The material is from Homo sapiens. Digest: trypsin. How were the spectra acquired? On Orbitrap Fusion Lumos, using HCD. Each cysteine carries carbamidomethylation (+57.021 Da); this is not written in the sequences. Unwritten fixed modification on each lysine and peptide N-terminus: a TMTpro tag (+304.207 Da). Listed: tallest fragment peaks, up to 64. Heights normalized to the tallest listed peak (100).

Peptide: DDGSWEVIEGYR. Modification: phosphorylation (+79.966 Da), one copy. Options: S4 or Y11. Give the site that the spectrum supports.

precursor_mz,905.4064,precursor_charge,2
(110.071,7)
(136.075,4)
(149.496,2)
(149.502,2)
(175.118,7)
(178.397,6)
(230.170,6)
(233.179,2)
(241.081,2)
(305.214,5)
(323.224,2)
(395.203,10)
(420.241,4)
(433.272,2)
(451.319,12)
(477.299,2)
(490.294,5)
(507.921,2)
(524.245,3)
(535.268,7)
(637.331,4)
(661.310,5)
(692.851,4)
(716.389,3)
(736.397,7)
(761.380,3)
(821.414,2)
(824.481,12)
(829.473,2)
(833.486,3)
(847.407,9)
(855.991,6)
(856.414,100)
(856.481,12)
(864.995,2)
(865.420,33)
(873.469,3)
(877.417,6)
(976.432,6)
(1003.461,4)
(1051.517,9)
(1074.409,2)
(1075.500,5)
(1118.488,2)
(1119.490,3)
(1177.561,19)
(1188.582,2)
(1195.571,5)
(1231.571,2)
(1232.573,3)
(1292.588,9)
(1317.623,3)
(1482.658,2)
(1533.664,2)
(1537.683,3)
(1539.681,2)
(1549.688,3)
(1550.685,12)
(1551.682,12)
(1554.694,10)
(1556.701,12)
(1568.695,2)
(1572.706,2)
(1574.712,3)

Fits S4, not Y11: y(3)+ at 395.203, y(6)+ at 736.397 and y(8)+ at 1051.517. The modification sits at S4, so the peptide is DDGS[+79.9663]WEVIEGYR.

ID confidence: 99%
Fragment assignments: precursor-H3PO4++ (856.414), y(10)-H3PO4+ (1177.561), y(3)+ (395.203), y(11)-H3PO4+ (1292.588), y(8)+ (1051.517), b(2)+ (535.268), y(6)+ (736.397), y(1)+ (175.118), b(6)-H3PO4+ (976.432), b(4)-H3PO4+ (661.310), b(7)-H3PO4+ (1075.500), cleaved tag (305.214), b(1)+ (420.241), immonium Y (136.075), y(5)+ (637.331), b(9)-H3PO4+ (1317.623), y(4)+ (524.245), b(8)-H3PO4+ (1188.582), b(6)+ (1074.409)